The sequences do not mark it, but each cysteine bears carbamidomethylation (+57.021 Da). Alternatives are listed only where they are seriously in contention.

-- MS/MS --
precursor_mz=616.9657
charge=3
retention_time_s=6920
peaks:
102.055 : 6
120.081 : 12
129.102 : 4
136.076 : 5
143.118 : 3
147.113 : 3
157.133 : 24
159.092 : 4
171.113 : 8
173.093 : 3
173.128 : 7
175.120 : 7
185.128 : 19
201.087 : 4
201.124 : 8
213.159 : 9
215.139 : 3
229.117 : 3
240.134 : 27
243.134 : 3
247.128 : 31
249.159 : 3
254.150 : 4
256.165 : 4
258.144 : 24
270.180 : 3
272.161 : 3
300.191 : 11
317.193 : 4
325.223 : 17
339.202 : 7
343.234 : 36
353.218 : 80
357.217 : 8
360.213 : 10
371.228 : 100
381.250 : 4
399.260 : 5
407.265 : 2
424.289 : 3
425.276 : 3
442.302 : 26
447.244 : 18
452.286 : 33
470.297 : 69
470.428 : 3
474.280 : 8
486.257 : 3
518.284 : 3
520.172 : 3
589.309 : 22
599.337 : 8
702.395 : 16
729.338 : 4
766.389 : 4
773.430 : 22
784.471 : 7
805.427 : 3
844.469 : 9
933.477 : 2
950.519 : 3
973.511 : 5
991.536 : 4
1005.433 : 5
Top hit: ALAETAGDM[Oxidation]EAAIDWLR (prob. 65%) or ALAETSGDMEAAIDWLR (prob. 30%)
Neutral mass: 1847.875 Da
Assignments, taking the likeliest candidate: a2 157.133, y6 773.430, y4 589.309, b2 185.128, y5 702.395, y7 844.469, y3 474.280, y1 175.120, immonium E 102.055, y8 973.511, b3 256.165, b8 729.338, immonium W 159.092, b5 486.257

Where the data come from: The sample was digested using trypsin. The measurements used Orbitrap Exploris 480 as the mass spectrometer and HCD for fragmentation.